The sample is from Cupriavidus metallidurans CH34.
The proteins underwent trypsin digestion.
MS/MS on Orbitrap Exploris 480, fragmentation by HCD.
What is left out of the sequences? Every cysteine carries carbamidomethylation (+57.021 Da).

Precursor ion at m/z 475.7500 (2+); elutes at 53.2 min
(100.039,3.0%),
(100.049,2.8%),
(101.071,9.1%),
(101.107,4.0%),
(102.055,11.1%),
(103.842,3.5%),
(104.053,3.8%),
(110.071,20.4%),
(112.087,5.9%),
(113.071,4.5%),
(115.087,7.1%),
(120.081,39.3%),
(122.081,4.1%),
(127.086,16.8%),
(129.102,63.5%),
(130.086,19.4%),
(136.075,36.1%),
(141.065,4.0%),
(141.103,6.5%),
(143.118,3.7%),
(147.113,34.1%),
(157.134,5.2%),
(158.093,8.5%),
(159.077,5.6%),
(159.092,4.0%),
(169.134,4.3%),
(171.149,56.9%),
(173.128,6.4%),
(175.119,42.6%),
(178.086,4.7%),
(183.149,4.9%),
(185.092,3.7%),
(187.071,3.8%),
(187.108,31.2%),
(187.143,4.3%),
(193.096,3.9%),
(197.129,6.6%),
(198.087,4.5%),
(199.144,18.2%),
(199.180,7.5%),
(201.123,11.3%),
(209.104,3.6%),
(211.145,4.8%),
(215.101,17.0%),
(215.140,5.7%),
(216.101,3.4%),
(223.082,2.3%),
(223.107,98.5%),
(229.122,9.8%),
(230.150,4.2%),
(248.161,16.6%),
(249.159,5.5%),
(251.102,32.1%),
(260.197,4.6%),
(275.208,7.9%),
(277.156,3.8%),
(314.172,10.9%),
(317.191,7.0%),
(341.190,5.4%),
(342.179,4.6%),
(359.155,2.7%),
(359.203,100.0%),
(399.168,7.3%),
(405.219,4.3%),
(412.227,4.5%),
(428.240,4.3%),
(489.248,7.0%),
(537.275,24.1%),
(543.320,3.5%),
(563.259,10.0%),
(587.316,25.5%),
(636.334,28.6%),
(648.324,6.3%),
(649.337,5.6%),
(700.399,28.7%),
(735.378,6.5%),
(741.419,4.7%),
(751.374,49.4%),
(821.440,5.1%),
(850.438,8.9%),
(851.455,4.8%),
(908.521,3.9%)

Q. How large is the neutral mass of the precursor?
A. The calculation (m/z − 1.00728) × 2 returns 949.485 Da.

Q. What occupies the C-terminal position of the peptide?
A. Arginine [R].

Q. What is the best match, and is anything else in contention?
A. SYLLDPSR
Confidence: high

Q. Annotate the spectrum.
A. {"imm R-17": 112.087, "imm Y": 136.075, "y1-17": 158.093, "y1": 175.119, "a2": 223.107, "b2": 251.102, "y3-18": 341.190, "y3-17": 342.179, "y3": 359.203, "y5": 587.316, "y6": 700.399}

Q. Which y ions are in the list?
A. y1, y3, y5 and y6.

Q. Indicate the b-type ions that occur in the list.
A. b2.

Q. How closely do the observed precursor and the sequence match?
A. The calculated m/z equals 475.7507; accordingly, the error equals -1.5 ppm.

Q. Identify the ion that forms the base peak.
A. m/z 359.203 corresponds to y3, i.e. the last 3 residues (PSR), charge 1+.